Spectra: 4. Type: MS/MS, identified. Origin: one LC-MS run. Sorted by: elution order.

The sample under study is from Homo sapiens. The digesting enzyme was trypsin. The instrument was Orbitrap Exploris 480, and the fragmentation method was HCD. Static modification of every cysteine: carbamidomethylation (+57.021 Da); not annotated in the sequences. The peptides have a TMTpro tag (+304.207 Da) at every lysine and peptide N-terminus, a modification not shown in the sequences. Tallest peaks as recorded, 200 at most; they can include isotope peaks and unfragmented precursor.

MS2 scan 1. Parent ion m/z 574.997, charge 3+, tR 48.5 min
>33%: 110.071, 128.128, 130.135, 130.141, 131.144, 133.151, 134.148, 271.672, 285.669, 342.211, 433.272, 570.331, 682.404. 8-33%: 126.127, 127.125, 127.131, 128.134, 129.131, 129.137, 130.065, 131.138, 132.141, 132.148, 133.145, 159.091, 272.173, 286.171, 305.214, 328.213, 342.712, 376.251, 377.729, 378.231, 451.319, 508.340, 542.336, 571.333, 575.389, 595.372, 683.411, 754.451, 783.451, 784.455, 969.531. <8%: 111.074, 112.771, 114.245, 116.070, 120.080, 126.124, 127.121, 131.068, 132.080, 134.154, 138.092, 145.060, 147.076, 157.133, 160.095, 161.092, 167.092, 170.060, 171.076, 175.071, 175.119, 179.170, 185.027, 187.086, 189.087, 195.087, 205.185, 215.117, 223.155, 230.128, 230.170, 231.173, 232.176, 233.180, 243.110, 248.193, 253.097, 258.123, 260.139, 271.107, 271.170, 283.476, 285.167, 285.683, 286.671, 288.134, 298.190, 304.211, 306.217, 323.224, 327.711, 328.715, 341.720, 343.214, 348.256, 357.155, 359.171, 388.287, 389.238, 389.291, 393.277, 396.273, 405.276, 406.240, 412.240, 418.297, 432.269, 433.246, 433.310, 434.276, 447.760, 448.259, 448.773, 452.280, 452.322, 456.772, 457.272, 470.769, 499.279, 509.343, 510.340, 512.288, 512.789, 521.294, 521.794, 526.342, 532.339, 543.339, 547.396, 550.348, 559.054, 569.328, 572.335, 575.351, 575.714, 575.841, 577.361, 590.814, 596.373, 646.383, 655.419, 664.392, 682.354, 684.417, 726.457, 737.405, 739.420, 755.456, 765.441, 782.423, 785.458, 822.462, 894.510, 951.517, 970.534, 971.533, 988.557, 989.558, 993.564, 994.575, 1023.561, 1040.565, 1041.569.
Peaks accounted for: 110.071 (Imm-H), 111.074 (Imm-H M+1), 126.124 (reporter), 126.127 (reporter), 127.121 (reporter), 127.125 (reporter), 127.131 (reporter), 128.128 (reporter), 128.134 (reporter), 129.131 (reporter), 129.137 (reporter), 130.135 (reporter), 130.141 (reporter), 131.138 (reporter), 131.144 (reporter), 132.141 (reporter), 132.148 (reporter), 133.145 (reporter), 133.151 (reporter), 134.148 (reporter), 134.154 (reporter), 145.060 (internal SG), 147.076 (internal SS-CO), 159.091 (Imm-W), 160.095 (Imm-W M+1), 161.092 (internal TS-CO), 167.092 (internal GH-CO), 171.076 (internal TS-H2O), 175.071 (internal SS), 189.087 (internal TS), 195.087 (internal GH), 230.128 (internal AW-CO), 258.123 (internal AW), 260.139 (internal WT-CO), 285.669 (b3++), 286.171 (b3++ M+1), 286.671 (b3++ M+2), 288.134 (internal WT), 298.190 (y3++), 305.214 (tag ion), 306.217 (tag ion M+1), 342.211 (b4++), 342.712 (b4++ M+1), 343.214 (b4++ M+2), 348.256 (a1+), 359.171 (internal AWT), 376.251 (b1+), 377.729 (b5++), 378.231 (b5++ M+1), 405.276 (a2+), 433.272 (b2+), 433.310 (y1-H2O+), 434.276 (b2+ M+1), 451.319 (y1+), 452.322 (y1+ M+1), 470.769 (b6++), 508.340 (y2+), 509.343 (y2+ M+1), 512.288 (b7-H2O++), 512.789 (b7-H2O++ M+1), 521.294 (b7++), 521.794 (b7++ M+1), 542.336 (a3+), 543.339 (a3+ M+1), 570.331 (b3+), 571.333 (b3+ M+1), 572.335 (b3+ M+2), 577.361 (y3-H2O+), 595.372 (y3+), 596.373 (y3+ M+1), 664.392 (y4-H2O+), 682.404 (y4+), 683.411 (y4+ M+1), 684.417 (y4+ M+2), 726.457 (a5+), 754.451 (b5+), 755.456 (b5+ M+1), 765.441 (y5-H2O+), 783.451 (y5+), 784.455 (y5+ M+1), 785.458 (y5+ M+2), 951.517 (y6-H2O+), 969.531 (y6+), 970.534 (y6+ M+1), 971.533 (y6+ M+2), 1023.561 (b7-H2O+), 1040.565 (y7+), 1041.569 (y7+ M+1)
Putative IDs: {"AGHIAWTSSGK": "99%"}
Mods: only the fixed ones; Calculated monoisotopic mass: 1721.9710 Da; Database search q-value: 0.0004; Protein: Apolipoprotein B-100 (APOB, P04114)

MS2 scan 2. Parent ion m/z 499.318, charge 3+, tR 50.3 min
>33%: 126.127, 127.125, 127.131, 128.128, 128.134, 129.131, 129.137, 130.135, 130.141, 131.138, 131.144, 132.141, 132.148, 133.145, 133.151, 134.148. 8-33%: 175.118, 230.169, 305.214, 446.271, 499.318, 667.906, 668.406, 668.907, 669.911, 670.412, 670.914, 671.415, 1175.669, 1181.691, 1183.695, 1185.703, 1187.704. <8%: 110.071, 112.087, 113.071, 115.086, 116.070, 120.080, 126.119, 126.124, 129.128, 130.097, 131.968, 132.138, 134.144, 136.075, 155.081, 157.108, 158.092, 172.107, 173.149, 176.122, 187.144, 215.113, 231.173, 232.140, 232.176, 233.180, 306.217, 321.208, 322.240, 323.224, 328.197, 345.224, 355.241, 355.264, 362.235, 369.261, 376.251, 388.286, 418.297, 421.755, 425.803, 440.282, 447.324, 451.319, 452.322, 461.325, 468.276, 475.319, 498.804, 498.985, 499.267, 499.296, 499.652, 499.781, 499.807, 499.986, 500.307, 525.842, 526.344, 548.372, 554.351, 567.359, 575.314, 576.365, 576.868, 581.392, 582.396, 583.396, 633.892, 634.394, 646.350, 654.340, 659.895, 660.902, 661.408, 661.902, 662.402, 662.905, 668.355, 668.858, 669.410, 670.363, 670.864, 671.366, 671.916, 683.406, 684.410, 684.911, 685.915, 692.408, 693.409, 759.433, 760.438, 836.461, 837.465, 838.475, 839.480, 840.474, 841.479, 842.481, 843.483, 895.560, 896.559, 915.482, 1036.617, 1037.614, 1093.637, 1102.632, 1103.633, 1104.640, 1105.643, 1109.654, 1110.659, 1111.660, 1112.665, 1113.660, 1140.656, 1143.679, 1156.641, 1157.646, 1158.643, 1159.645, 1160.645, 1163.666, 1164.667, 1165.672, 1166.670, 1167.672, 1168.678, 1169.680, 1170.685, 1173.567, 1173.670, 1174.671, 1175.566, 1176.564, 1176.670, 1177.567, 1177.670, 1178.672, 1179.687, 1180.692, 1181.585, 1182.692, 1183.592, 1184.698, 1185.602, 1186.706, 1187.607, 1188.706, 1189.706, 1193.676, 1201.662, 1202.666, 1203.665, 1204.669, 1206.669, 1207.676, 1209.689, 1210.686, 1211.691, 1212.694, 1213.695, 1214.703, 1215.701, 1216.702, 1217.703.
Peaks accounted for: 112.087 (Imm-R-NH3), 126.119 (reporter), 126.124 (reporter), 126.127 (reporter), 127.125 (reporter), 127.131 (reporter), 128.128 (reporter), 128.134 (reporter), 129.128 (reporter), 129.131 (reporter), 129.137 (reporter), 130.135 (reporter), 130.141 (reporter), 131.138 (reporter), 131.144 (reporter), 132.138 (reporter), 132.141 (reporter), 132.148 (reporter), 133.145 (reporter), 133.151 (reporter), 134.144 (reporter), 134.148 (reporter), 157.108 (y1-H2O+), 158.092 (y1-NH3+), 175.118 (y1+), 176.122 (y1+ M+1), 215.113 (y2-NH3+), 232.140 (y2+), 305.214 (tag ion), 306.217 (tag ion M+1), 328.197 (y3-NH3+), 345.224 (y3+), 369.261 (b1++), 425.803 (b2++), 446.271 (y4+), 461.325 (b3++), 499.318 (precursor+++), 499.652 (precursor+++ M+1), 499.986 (precursor+++ M+2), 525.842 (b4++), 526.344 (b4++ M+1), 567.359 (b5-H2O++), 575.314 (y5+), 576.365 (b5++), 576.868 (b5++ M+1), 646.350 (y6+), 759.433 (y7+), 760.438 (y7+ M+1)
Putative IDs: {"KLAETLGR": "99%"}
Mods: only the fixed ones; Calculated monoisotopic mass: 1494.9379 Da; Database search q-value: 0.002; Protein: LIM and senescent cell antigen-like-containing domain protein 1 (LIMS1, P48059)

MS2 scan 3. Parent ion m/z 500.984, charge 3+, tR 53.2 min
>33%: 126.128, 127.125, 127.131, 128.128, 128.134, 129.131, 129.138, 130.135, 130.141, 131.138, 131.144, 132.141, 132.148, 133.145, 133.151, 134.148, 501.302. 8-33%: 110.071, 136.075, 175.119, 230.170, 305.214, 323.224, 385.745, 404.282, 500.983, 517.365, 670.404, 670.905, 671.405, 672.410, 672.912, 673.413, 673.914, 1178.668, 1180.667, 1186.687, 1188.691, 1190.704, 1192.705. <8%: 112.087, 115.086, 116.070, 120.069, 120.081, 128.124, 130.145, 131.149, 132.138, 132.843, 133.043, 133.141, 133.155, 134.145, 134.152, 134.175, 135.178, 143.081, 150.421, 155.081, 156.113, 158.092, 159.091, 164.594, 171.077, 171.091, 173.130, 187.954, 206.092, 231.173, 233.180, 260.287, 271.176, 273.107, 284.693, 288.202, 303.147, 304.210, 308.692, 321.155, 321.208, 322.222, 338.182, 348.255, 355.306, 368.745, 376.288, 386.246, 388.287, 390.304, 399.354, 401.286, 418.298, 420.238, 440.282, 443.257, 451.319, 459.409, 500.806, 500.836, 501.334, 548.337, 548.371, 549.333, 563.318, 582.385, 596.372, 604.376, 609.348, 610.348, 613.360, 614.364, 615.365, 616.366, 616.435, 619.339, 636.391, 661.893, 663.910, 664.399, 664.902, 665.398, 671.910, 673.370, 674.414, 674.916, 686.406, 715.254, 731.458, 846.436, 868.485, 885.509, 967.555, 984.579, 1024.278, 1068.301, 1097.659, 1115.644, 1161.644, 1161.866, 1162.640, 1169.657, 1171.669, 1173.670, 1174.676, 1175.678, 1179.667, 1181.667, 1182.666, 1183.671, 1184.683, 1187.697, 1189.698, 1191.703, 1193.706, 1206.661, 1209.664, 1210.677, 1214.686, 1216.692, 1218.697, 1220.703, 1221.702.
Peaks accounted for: 112.087 (Imm-R-NH3), 126.128 (reporter), 127.125 (reporter), 127.131 (reporter), 128.124 (reporter), 128.128 (reporter), 128.134 (reporter), 129.131 (reporter), 129.138 (reporter), 130.135 (reporter), 130.141 (reporter), 130.145 (reporter), 131.138 (reporter), 131.144 (reporter), 131.149 (reporter), 132.138 (reporter), 132.141 (reporter), 132.148 (reporter), 133.141 (reporter), 133.145 (reporter), 133.151 (reporter), 133.155 (reporter), 134.145 (reporter), 134.148 (reporter), 134.152 (reporter), 136.075 (Imm-Y), 158.092 (y1-NH3+), 175.119 (y1+), 305.214 (tag ion), 321.155 (y2-NH3+), 338.182 (y2+), 376.288 (a1+), 385.745 (y3++), 386.246 (y3++ M+1), 404.282 (b1+), 443.257 (y4++), 500.983 (precursor+++), 517.365 (b2+), 549.333 (y6++), 582.385 (b5++), 616.435 (b3+), 663.910 (b6++), 731.458 (b4+), 868.485 (y4-NH3+), 885.509 (y4+), 967.555 (y5-NH3+), 984.579 (y5+), 1097.659 (y6+)
Putative IDs: {"VIVDKYR": "99%"}
Mods: only the fixed ones; Calculated monoisotopic mass: 1499.9321 Da; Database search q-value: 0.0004; Protein: 2',3'-cyclic-nucleotide 3'-phosphodiesterase (CNP, P09543)

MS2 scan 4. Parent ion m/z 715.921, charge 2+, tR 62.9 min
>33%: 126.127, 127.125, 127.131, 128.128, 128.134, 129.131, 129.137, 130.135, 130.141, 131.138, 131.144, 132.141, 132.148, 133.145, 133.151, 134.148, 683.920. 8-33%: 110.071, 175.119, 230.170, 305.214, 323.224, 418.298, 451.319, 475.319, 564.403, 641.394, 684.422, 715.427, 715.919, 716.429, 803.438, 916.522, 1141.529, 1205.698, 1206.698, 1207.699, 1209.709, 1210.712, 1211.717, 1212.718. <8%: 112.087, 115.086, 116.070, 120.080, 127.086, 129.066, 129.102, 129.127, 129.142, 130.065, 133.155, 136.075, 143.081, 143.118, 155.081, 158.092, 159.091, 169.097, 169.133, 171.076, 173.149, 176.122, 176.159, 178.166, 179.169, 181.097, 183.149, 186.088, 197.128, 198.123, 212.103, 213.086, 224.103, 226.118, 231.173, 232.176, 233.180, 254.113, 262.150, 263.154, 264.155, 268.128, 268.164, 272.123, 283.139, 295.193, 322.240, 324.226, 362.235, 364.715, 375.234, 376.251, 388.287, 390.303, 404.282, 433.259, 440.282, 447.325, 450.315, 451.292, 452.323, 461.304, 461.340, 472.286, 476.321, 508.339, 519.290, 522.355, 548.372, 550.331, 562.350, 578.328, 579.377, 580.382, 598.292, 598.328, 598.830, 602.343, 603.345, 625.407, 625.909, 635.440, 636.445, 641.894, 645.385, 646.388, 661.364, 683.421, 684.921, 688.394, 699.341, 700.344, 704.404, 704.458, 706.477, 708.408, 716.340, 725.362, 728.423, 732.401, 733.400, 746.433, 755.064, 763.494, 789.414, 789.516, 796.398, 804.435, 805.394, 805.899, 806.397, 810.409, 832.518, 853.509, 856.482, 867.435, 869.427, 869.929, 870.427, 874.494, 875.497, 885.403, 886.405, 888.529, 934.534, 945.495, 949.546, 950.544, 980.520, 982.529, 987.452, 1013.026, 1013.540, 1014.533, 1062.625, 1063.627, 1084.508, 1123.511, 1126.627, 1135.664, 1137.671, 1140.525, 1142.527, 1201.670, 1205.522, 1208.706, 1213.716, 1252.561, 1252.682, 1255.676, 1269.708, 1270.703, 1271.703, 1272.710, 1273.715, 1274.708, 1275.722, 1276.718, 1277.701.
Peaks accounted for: 126.127 (reporter), 127.125 (reporter), 127.131 (reporter), 128.128 (reporter), 128.134 (reporter), 129.127 (reporter), 129.131 (reporter), 129.137 (reporter), 129.142 (reporter), 130.135 (reporter), 130.141 (reporter), 131.138 (reporter), 131.144 (reporter), 132.141 (reporter), 132.148 (reporter), 133.145 (reporter), 133.151 (reporter), 133.155 (reporter), 134.148 (reporter), 305.214 (tag ion), 390.303 (a1+), 418.298 (b1+), 451.319 (y1+), 452.323 (y1+ M+1), 550.331 (a2+), 564.403 (y2+), 578.328 (b2+), 635.440 (y3+), 636.445 (y3+ M+1), 661.364 (b3-CH4SO+), 683.920 (precursor-CH4SO++), 684.422 (precursor-CH4SO++ M+1), 684.921 (precursor-CH4SO++ M+2), 706.477 (y4+), 715.919 (precursor++), 725.362 (b3+), 732.401 (b4-CH4SO+), 733.400 (b4-CH4SO+ M+1), 789.516 (y5-CH4SO+), 796.398 (b4+), 803.438 (b5-CH4SO+), 804.435 (b5-CH4SO+ M+1), 853.509 (y5+), 867.435 (b5+), 916.522 (b6-CH4SO+), 949.546 (y6-CH4SO+), 950.544 (y6-CH4SO+ M+1), 980.520 (b6+), 1013.540 (y6+)
Putative IDs: {"LCM(ox)AALK": "99%"}
Mods: oxidation on M3; Calculated monoisotopic mass: 1429.8282 Da; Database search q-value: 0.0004